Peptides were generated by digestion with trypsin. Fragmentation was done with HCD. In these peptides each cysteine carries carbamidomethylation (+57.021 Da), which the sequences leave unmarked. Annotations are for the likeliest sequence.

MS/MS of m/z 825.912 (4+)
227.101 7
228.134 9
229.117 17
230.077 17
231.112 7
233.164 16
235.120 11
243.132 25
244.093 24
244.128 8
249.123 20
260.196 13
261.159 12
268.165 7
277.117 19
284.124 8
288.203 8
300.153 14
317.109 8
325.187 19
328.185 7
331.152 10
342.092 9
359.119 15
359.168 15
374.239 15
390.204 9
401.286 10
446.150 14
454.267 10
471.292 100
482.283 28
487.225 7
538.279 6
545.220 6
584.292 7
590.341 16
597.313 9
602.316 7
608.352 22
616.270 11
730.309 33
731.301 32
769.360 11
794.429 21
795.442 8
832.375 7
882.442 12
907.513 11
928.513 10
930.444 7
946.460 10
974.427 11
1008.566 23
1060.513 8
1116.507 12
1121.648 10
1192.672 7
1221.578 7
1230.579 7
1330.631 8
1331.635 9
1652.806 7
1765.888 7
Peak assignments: y2 = 260.196; y3 = 374.239; y4 = 471.292; y5 = 608.352; y6 = 794.429; y7 = 907.513; y7++ = 454.267; y8 = 1008.566; y9 = 1121.648; y10 = 1192.672; y14 = 1652.806; y15 = 1765.888; b5 = 545.220; b3-H2O = 284.124; internal-SDN = 317.109; internal-PNL = 325.187; internal-DNE = 359.119; internal-LEF = 390.204; internal-SDNE = 446.150; internal-TLWH = 538.279
Putative peptide: VSDNELEFLTGSDKIDDETALTLWHPNLK
Chance of being right: 90%
Other candidates: -
Mods: none
Calculated mass: 3299.6198 Da
Matched intensity: 38%
Bonds covered: 12 of 28
Precursor neutral mass: 3299.619 Da
Order not shown by the fragments: V1-E5, L6-K14, D16-T19, L28-K29